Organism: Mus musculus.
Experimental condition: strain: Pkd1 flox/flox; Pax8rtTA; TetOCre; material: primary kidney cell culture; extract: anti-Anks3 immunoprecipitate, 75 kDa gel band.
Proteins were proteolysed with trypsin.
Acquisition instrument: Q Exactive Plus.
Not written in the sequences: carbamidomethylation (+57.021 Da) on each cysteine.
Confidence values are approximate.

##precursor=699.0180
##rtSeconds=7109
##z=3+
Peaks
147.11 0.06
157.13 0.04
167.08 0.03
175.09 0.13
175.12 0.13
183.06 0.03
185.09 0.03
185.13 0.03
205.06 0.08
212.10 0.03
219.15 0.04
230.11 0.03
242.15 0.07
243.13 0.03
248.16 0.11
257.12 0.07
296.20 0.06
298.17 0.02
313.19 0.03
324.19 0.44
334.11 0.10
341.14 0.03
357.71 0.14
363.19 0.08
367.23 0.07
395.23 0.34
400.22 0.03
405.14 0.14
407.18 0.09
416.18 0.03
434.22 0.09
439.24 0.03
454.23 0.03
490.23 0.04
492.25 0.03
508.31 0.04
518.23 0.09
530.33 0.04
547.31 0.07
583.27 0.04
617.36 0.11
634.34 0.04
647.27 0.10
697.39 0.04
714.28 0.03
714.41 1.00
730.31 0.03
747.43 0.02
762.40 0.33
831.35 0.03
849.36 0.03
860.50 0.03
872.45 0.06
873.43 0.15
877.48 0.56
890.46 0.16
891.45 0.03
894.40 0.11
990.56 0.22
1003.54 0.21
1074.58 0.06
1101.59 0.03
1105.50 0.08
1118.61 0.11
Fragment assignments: y1 +R (175.12); y4 +LLE (530.33); y5 +S (617.36); y6 +P (714.41); y6²⁺ (357.71); y7 +Y (877.48); y7²⁺ (439.24); y8 +L (990.56); y9 +Q (1118.61); b2 +M(ox)G (205.06); b3 +E (334.11); b4 +A (405.14); b5 +I (518.23); b6 +E (647.27); b8 +TT (849.36); y3-NH3 (400.22); y6-NH3 (697.39); y9-NH3 (1101.59); b4-CH4SO (341.14); b5-CH4SO (454.23); b6-CH4SO (583.27); b7-H2O (730.31); b8-H2O (831.35); a5 (490.23); AI-CO internal (157.13); PS-H2O internal (167.08); PS internal (185.09); AI internal (185.13); TQ-H2O internal (212.10); TQ internal (230.11); QL internal (242.15); IE internal (243.13); QQ internal (257.12); PSL internal (298.17)
Sequence: M(ox)GEAIETTQQLYPSLLER [99%]
Modifications: oxidation on M1; Monoisotopic mass: 2094.0303 Da; Precursor mass error: +0.9 ppm; Matched intensity: 54%; Precursor neutral mass: 2094.032 Da; Order taken from the database: M1-G2, L15-E17